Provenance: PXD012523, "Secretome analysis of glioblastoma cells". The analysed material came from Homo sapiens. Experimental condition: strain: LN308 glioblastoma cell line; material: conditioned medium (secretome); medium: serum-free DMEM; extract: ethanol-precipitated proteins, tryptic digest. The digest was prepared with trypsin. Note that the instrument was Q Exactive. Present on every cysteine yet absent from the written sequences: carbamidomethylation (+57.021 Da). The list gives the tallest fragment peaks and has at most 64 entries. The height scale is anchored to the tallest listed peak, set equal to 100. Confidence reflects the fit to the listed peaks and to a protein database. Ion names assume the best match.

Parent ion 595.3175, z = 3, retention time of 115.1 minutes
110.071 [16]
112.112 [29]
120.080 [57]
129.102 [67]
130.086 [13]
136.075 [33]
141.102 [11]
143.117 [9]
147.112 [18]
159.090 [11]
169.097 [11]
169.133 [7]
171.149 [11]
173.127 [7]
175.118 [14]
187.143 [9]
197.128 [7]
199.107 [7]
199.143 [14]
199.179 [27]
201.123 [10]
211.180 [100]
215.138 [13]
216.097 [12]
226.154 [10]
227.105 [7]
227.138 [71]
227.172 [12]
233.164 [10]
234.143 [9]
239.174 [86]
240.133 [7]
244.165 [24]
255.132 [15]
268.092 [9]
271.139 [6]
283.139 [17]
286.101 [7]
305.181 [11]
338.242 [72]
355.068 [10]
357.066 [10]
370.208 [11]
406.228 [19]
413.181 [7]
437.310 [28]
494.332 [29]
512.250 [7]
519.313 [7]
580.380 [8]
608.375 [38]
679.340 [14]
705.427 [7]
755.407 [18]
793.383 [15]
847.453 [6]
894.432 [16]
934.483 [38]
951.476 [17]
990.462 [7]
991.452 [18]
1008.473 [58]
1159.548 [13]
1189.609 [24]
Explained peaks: 147.112 y1 | 234.143 y2 | 305.181 y3 | 406.228 y4 | 519.313 y5 | 679.340 y6 | 793.383 y7 | 894.432 y8 | 1008.473 y9 | 239.174 b2 | 338.242 b3 | 437.310 b4 | 494.332 b5 | 608.375 b6 | 705.427 b7 | 129.102 y1-H2O | 130.086 y1-NH3 | 990.462 y9-H2O | 991.452 y9-NH3 | 211.180 a2 | 580.380 a6 | 141.102 int PA-CO | 169.097 int PA | 171.149 int VV-CO | 187.143 int LT-CO | 197.128 int LT-H2O | 199.143 int VV | 215.138 int LT | 216.097 int NT | 271.139 int VGN | 283.139 int NPA | 370.208 int VVGN
Proposed sequence: (+26.02)-VIVVGNPANTNCLTASK
Assignment confidence: fairly confident
Other possibilities: none
PTMs: an acetaldehyde adduct on the N-terminus
Precursor error: +0.5 ppm
Share of listed intensity explained: 58%
Backbone bonds with an ion: 15 of 16
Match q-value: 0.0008
From protein: Malate dehydrogenase, cytoplasmic (MDH1, P40925)
Protein positions: 126-142
Protein's organism: Homo sapiens
Residues the ladder does not order: V1-I2